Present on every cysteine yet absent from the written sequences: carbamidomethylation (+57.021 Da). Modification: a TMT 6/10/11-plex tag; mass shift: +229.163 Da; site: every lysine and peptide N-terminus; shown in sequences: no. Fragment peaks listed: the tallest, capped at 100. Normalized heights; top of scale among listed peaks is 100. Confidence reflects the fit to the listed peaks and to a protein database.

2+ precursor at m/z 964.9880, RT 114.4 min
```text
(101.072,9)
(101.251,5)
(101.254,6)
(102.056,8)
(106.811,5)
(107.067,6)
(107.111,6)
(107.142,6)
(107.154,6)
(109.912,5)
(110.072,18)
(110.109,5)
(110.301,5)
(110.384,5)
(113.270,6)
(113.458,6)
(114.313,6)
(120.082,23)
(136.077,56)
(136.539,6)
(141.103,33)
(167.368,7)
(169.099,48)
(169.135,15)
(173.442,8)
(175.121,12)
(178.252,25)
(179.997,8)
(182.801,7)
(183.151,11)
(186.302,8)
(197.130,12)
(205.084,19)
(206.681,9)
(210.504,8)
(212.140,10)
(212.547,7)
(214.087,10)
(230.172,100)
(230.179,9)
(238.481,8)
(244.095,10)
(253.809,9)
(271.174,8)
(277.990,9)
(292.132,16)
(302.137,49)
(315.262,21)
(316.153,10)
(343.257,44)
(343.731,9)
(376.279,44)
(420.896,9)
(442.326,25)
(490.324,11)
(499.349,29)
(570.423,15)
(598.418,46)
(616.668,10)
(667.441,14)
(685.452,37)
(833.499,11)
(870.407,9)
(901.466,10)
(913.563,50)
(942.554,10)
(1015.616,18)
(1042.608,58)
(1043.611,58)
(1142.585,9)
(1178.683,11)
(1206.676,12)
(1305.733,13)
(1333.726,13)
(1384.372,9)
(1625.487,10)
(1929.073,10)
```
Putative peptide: IVGVSLDEYQFM(ox)PAD
Confidence in the match: very high, 99%
Modifications: oxidation on M12 | Share of listed intensity explained: 53% | Termini: one end was not made by the enzyme | Order not shown by the fragments: L6-D7, Y9-Q10, F11-M12, A14-D15
Interpreted peaks:
* 230.172 = intact tag
* 1043.611 = b8+ iso1
* 1042.608 = b8+
* 136.077 = Y immonium
* 913.563 = b7+
* 302.137 = y3+
* 598.418 = b4+
* 343.257 = b1+
* 685.452 = b5+
* 499.349 = b3+
* 442.326 = b2+
* 120.082 = F immonium
* 315.262 = a1+
* 205.084 = y2+
* 570.423 = a4+
* 667.441 = b5-H2O+
* 1333.726 = b10+
* 1305.733 = a10+
* 316.153 = int(SLD)
* 101.072 = Q immonium
* 102.056 = E immonium

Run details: Source species: Desulfitobacterium hafniense DCB-2. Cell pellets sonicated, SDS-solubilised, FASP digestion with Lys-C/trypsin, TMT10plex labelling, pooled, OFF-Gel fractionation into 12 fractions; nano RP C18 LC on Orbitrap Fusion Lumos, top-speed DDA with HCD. Sample details: strain: DCB-2; material: cells; extract: OFF-Gel peptide fraction; fraction: 01. The protease here was trypsin. Mass spectrometer Orbitrap Fusion Lumos, fragmentation HCD.